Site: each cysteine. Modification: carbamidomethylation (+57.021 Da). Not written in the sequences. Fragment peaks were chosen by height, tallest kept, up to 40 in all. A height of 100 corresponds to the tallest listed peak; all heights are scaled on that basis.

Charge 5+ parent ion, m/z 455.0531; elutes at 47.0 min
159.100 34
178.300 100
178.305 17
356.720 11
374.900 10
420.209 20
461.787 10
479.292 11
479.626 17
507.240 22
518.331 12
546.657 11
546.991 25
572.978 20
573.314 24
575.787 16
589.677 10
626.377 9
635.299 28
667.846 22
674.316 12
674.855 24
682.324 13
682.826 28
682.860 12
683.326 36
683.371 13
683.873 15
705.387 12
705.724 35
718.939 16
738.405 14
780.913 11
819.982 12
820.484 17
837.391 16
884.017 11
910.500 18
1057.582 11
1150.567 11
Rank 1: TTAESQTTGKQSLIPRTPKAR
Estimated probability: 99%
Modifications: none
Error: -2.3 ppm
Cleavages seen: 10 of 20
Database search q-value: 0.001
Precursor neutral mass: 2270.229 Da
Order not shown by the fragments: T1-E4, G9-Q11, I14-P15, T17-A20
Ions assigned:
159.100 → z1
356.720 → z6 2+
374.900 → z10 3+
420.209 → c4
461.787 → z8 2+
479.292 → z13 3+
479.626 → z13 3+ 13C
507.240 → c5
518.331 → z9 2+
546.657 → z15 3+
572.978 → c16 3+
573.314 → c16 3+ 13C
575.787 → c11 2+
635.299 → c6
705.387 → c20 3+
780.913 → c15 2+
837.391 → c8
1057.582 → c20 2+
1150.567 → c11

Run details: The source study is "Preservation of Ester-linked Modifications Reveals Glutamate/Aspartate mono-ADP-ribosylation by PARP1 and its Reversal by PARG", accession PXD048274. Sample species: Homo sapiens. Experimental condition: strain: U2OS; material: cells; genotype: HPF1 knockout; treatment: hydrogen peroxide; dose: 2 mM; time: 10 min; extract: nuclear soluble fraction, mono-ADP-ribose peptide enrichment. Proteins were cut into peptides with trypsin. Note that the data were acquired on Orbitrap Fusion Lumos with ETD fragmentation.